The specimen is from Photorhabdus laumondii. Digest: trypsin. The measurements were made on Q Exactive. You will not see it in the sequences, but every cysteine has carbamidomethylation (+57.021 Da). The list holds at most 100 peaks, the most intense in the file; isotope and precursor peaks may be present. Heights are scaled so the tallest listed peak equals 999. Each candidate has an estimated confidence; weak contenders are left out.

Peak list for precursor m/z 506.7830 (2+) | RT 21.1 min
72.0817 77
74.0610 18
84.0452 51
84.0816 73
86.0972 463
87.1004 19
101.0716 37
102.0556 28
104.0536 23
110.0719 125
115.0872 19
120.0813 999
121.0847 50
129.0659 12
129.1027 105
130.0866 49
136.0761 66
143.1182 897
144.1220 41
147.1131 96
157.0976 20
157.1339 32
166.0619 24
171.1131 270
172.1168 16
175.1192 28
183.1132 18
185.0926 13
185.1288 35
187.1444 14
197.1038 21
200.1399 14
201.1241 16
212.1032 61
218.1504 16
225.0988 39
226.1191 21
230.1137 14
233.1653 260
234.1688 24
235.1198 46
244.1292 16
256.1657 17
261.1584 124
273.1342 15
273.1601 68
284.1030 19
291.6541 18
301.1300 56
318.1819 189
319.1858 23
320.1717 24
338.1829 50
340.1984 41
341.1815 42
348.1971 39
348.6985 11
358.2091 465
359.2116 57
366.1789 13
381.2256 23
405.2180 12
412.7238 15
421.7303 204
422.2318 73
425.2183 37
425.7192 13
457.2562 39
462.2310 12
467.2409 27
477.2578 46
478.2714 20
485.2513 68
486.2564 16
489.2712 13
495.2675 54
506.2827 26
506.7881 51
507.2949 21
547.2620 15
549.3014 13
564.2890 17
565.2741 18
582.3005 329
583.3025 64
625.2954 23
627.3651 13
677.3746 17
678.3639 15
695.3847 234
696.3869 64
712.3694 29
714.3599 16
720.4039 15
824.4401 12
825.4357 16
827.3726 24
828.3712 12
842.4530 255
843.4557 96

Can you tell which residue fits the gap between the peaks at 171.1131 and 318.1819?
They sit 147.0688 apart, and that matches phenylalanine (F) (residue mass 147.0684).

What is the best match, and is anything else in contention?
GLFISHPNK, probability 99%

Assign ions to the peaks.
84.0816 (imm K-NH3), 86.0972 (imm L/I), 87.1004 (imm L/I iso1), 110.0719 (imm H), 120.0813 (imm F), 121.0847 (imm F iso1), 129.1027 (y1-H2O), 130.0866 (y1-NH3), 143.1182 (a2), 144.1220 (a2 iso1), 147.1131 (y1), 171.1131 (b2), 172.1168 (b2 iso1), 183.1132 (internal-IS-H2O), 197.1038 (internal-SH-CO), 201.1241 (internal-IS), 212.1032 (internal-PN), 225.0988 (internal-SH), 235.1198 (internal-HP), 244.1292 (y2-NH3), 261.1584 (y2), 291.6541 (y5²⁺), 318.1819 (b3), 319.1858 (b3 iso1), 320.1717 (internal-ISH-H2O), 338.1829 (internal-ISH), 340.1984 (y3-H2O), 341.1815 (y3-NH3), 348.1971 (y6²⁺), 348.6985 (y6²⁺ iso1), 358.2091 (y3), 359.2116 (y3 iso1), 412.7238 (y7-H2O²⁺), 421.7303 (y7²⁺), 422.2318 (y7²⁺ iso1), 425.2183 (b8-NH3²⁺), 425.7192 (b8-NH3²⁺ iso1), 477.2578 (y4-H2O), 478.2714 (y8²⁺), 485.2513 (internal-FISH), 486.2564 (internal-FISH iso1), 495.2675 (y4), 506.7881 (parent²⁺), 507.2949 (parent²⁺ iso1), 564.2890 (y5-H2O), 565.2741 (y5-NH3), 582.3005 (y5), 583.3025 (y5 iso1), 677.3746 (y6-H2O), 678.3639 (y6-NH3), 695.3847 (y6), 696.3869 (y6 iso1), 824.4401 (y7-H2O), 842.4530 (y7), 843.4557 (y7 iso1)

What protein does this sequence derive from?
NAD-dependent malic enzyme (maeA, Q7N6K4), residues 124 to 132.

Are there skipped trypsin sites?
Missed cleavages: none.

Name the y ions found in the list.
y1, y2, y3, y4, y5, y6, y7 and y8.

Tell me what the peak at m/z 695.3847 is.
m/z 695.3847 is y6: the last 6 residues (ISHPNK), charge 1+.